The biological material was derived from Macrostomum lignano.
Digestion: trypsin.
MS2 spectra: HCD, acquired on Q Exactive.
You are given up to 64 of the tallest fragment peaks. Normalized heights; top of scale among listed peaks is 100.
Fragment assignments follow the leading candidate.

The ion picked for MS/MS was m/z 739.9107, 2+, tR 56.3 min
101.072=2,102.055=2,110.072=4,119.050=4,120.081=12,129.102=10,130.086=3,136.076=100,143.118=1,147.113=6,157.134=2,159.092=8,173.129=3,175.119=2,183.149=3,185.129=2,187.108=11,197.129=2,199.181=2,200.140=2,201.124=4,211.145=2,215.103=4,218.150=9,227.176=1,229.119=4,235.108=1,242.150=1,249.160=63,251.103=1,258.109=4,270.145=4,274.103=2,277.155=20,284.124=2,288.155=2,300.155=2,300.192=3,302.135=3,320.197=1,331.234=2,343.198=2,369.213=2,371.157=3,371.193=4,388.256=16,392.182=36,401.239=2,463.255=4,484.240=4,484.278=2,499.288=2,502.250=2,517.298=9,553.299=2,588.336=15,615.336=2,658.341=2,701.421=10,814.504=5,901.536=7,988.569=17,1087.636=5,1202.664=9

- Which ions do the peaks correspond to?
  [(147.113, "y1 +K"), (218.150, "y2 +A"), (331.234, "y3 +L"), (388.256, "y4 +G"), (517.298, "y5 +E"), (588.336, "y6 +A"), (701.421, "y7 +I"), (814.504, "y8 +L"), (901.536, "y9 +S"), (988.569, "y10 +S"), (1087.636, "y11 +V"), (1202.664, "y12 +D"), (277.155, "b2 +YL"), (392.182, "b3 +D"), (129.102, "y1-H2O"), (130.086, "y1-NH3"), (200.140, "y2-H2O"), (201.124, "y2-NH3"), (499.288, "y5-H2O"), (249.160, "a2"), (157.134, "int. IA-CO"), (185.129, "int. IA"), (187.108, "int. VS"), (199.181, "int. LI-CO"), (215.103, "int. DV"), (227.176, "int. LI"), (229.119, "int. LD"), (242.150, "int. GLA"), (258.109, "int. AEG"), (270.145, "int. SSL-H2O"), (284.124, "int. DVS-H2O"), (288.155, "int. SSL"), (300.155, "int. EGL"), (302.135, "int. DVS"), (371.193, "int. IAEG"), (401.239, "int. SSLI"), (102.055, "imm E"), (136.076, "imm Y")]

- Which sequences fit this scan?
  YLDVSSLIAEGLAK - almost certain

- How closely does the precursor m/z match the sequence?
  m/z calculated: 739.9087. Resulting error: +2.7 ppm.

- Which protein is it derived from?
  Mitochondrial import inner membrane translocase subunit (BOX15_Mlig005589g1, A0A267GB99), residues 106 to 119.

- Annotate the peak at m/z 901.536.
  It is y9 at m/z 901.536: the last 9 residues (SLIAEGLAK), charge 1+.

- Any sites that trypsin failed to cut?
  Zero.